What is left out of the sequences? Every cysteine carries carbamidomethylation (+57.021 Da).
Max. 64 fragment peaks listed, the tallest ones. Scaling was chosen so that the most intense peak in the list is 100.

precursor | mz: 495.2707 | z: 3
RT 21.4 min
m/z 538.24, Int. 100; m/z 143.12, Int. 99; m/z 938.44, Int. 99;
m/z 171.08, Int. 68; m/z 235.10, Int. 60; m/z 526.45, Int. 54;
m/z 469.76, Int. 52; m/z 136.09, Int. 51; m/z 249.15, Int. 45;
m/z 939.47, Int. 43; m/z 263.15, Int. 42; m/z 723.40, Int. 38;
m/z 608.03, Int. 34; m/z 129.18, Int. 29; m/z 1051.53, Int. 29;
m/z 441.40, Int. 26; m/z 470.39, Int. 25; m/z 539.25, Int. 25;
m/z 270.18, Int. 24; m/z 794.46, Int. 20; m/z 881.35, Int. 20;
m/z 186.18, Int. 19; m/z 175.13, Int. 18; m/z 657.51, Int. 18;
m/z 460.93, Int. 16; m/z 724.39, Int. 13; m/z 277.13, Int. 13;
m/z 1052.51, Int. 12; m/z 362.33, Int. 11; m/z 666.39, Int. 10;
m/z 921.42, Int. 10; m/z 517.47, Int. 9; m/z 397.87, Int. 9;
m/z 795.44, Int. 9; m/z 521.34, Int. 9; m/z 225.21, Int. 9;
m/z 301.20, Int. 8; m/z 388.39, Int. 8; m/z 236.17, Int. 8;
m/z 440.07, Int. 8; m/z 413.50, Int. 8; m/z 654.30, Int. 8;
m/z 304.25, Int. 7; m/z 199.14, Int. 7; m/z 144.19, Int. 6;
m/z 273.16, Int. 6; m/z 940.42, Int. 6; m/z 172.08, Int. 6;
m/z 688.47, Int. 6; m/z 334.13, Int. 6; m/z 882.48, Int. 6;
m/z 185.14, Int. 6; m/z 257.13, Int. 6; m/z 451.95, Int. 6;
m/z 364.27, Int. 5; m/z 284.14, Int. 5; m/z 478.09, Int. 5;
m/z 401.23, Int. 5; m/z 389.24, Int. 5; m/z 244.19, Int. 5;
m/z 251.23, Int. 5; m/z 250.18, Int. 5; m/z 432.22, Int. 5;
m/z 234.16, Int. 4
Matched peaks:
| m/z | ion |
|---|---|
| 175.13 | y1 +R |
| 304.25 | y2 +E |
| 538.24 | y4 +PH |
| 666.39 | y5 +K |
| 723.40 | y6 +G |
| 362.33 | y6(2+) |
| 794.46 | y7 +A |
| 397.87 | y7(2+) |
| 881.35 | y8 +S |
| 441.40 | y8(2+) |
| 938.44 | y9 +G |
| 469.76 | y9(2+) |
| 1051.53 | y10 +I |
| 526.45 | y10(2+) |
| 608.03 | y11(2+) +Y |
| 657.51 | y12(2+) +V |
| 171.08 | b2 +AV |
| 270.18 | b3 +V |
| 921.42 | y9-17 |
| 460.93 | y9-18(2+) |
| 517.47 | y10-18(2+) |
| 143.12 | a2 |
| 136.09 | immonium Y |
| 539.25 | y4 isotope |
| 724.39 | y6 isotope |
| 795.44 | y7 isotope |
| 882.48 | y8 isotope |
| 939.47 | y9 isotope |
| 1052.51 | y10 isotope |
Call: AVVYIGSAGKPHER 99%
Formula: C66H106N20O19; Calculated monoisotopic mass: 1482.7943 Da; Cleavages seen: 11 of 13; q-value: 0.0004; Neutral mass: 1482.790 Da; Specificity: one end was not made by the enzyme; Residues whose order the peaks leave open: A1-V2, P11-H12

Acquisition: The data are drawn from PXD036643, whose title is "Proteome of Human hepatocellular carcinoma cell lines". Sample: Homo sapiens. Digestion enzyme: trypsin. Fragmentation by HCD; spectra measured on Q Exactive HF. Expect fragment mass errors of up to 0.5 m/z.